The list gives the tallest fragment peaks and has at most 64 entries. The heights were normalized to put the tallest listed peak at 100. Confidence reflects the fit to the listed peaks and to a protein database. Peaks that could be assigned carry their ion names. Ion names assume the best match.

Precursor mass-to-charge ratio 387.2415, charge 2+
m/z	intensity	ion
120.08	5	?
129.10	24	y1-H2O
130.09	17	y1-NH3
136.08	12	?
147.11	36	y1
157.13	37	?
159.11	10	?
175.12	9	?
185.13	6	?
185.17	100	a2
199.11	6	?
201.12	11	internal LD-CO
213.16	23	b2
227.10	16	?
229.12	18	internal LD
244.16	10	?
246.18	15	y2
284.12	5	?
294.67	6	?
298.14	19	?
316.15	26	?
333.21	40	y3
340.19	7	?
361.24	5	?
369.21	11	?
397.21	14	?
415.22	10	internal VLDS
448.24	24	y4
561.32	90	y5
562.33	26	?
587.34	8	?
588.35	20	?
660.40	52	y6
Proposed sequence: IVLDSVK
Estimated probability: 0.99
Molecular formula: C35H64N8O11 | Monoisotopic mass: 772.4695 Da | Precursor mass error: -1.3 ppm | Share of listed intensity explained: 64% | Bonds covered: 6 of 6 | Observed mass: 772.468 Da | Residues whose order the peaks leave open: none

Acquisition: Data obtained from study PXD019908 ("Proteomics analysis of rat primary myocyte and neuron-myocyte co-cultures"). Sample from Rattus norvegicus. Recorded for this sample: material: neonatal cardiomyocyte and sympathetic neuron co-culture cells; treatment: co-culture with sympathetic stellate neurons. Cleaved with trypsin. What were the spectra measured on? Q Exactive.